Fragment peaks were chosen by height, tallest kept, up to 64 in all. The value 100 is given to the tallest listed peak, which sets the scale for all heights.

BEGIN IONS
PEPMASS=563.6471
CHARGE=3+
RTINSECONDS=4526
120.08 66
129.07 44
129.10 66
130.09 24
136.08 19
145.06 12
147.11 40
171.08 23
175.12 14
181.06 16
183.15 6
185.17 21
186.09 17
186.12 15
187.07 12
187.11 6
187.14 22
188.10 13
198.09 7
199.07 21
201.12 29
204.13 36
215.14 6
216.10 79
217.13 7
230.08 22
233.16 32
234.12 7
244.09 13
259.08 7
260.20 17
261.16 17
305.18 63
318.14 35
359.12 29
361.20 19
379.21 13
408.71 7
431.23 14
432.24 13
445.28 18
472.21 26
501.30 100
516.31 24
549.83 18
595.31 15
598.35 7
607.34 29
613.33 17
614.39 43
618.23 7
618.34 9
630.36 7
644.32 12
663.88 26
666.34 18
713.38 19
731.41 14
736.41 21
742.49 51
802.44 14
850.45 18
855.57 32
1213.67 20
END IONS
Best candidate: TNFLDNEIKLPVTGK
Certainty: 0.99
Runners-up: none
Molecular formula: C76H125N19O24
Explained intensity: 62%
Bond coverage: 11 of 14
Source protein: UDP-N-acetylmuramoyl-tripeptide--D-alanyl-D-alanine ligase (murF, A0AAX1JZE8)
Residues: 259-273
Residues the ladder does not order: T1-N2, N6-E7, P11-V12
Fragment annotation: y5 = 501.30, b2 = 216.10, y1-H2O = 129.10, imm F = 120.08, y3 = 305.18, y7 = 742.49, y6 = 614.39, y1 = 147.11, y2 = 204.13, y8 = 855.57, FL-CO internal = 233.16, VT internal = 201.12, DNE internal = 359.12, y11++ = 607.34, y12++ = 663.88, LDNE internal = 472.21, y1-NH3 = 130.09, DN internal = 230.08, b2-NH3 = 199.07, y11 = 1213.67, y10++ = 549.83, FL internal = 261.16, y2-H2O = 186.12, NE internal = 244.09, a2 = 188.10, b2-H2O = 198.09, y2-NH3 = 187.11

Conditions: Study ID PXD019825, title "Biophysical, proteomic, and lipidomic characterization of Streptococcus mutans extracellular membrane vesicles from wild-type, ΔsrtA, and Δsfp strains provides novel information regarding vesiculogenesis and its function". The sample derives from Streptococcus mutans serotype C. Sample details: material: cytoplasmic membrane; medium: Terleckyj defined medium; genotype: srtA deletion. The proteins underwent trypsin digestion. Instrument of acquisition: Q Exactive HF.